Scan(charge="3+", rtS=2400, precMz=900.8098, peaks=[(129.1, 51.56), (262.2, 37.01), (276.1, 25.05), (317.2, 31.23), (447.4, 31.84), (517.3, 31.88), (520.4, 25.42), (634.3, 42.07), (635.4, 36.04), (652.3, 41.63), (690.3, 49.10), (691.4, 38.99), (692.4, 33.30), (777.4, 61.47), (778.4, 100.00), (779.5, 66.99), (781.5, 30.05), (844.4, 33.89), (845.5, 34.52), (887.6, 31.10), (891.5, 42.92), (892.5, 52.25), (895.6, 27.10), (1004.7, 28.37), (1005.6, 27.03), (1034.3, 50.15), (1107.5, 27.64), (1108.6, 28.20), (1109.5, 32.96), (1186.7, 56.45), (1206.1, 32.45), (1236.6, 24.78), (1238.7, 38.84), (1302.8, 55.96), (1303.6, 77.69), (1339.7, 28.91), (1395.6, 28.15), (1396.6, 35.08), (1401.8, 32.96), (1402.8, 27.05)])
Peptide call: KYLDNPLNIDLVGDQDEKLAEGIK (0.90)
Modifications: none | Precursor error: +2.1 ppm | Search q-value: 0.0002 | Order not fixed by the main ion series: K1-D4, P6-L7, N8-D10, G13-D16, E17-L19, A20-E21, G22-K24
Interpreted peaks: 129.1 [y1-H2O], 317.2 [y3], 517.3 [y5], 520.4 [b4], 634.3 [b5], 652.3 [y12(2+)], 844.4 [b7], 887.6 [y8], 1034.3 [y19(2+)], 1186.7 [b10], 1302.8 [y12], 1401.8 [y13], 1402.8 [y13 isotope]

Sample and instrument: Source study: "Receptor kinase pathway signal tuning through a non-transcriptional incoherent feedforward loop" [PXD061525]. The sample was obtained from Arabidopsis thaliana. Sample details: treatment: mock; material: seedlings; time: 2 h treatment; extract: anti-GFP immunoprecipitate, MAKR5 gel band 60-100 kDa. Digestion enzyme: trypsin. Note that the instrument was Orbitrap Fusion. Fragment tolerance: 0.5 m/z.